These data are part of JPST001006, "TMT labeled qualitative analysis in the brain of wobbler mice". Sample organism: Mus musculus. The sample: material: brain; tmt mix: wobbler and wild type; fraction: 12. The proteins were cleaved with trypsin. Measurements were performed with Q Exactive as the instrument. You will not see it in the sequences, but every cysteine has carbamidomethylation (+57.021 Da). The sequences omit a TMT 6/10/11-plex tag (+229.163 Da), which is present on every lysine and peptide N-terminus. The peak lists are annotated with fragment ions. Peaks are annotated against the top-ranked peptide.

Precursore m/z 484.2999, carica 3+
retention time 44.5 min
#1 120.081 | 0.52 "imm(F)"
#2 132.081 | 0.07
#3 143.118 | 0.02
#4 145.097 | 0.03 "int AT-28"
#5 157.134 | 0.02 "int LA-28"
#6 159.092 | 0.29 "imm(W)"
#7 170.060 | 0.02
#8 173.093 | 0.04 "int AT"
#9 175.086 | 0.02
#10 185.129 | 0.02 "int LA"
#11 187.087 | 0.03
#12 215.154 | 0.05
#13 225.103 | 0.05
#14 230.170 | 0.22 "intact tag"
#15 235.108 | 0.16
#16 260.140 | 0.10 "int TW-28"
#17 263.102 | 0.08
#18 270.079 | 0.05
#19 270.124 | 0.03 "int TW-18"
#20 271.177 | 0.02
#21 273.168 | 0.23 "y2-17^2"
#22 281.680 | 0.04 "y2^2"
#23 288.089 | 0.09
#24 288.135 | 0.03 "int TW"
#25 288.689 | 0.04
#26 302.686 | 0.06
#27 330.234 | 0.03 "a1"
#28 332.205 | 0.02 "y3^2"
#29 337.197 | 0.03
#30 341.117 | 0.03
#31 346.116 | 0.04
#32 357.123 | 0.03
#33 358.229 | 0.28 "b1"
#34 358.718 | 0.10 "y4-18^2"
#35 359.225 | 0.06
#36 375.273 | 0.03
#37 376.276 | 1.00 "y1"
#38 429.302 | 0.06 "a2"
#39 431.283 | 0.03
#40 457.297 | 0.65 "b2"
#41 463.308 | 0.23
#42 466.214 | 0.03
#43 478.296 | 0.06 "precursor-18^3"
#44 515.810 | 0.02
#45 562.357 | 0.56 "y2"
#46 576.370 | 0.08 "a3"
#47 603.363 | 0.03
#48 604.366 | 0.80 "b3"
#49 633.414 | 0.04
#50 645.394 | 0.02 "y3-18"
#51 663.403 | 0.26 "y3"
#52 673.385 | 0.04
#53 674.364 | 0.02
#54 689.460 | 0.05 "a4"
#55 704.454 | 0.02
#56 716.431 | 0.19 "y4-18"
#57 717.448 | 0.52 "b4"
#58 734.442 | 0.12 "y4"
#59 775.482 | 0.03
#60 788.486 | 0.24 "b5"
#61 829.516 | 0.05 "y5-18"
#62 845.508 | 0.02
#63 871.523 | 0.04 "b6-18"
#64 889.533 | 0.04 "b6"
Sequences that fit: {"QVFLATWK": "99%"}
Elemental formula: C65[13C]8H113N13[15N]2O15; Calculated monoisotopic mass: 1449.8750 Da; Share of listed intensity explained: 82%; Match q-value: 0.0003; Protein: AP-2 complex subunit beta (Ap2b1, Q9DBG3); Taxon: Mus musculus; Order not fixed by the main ion series: none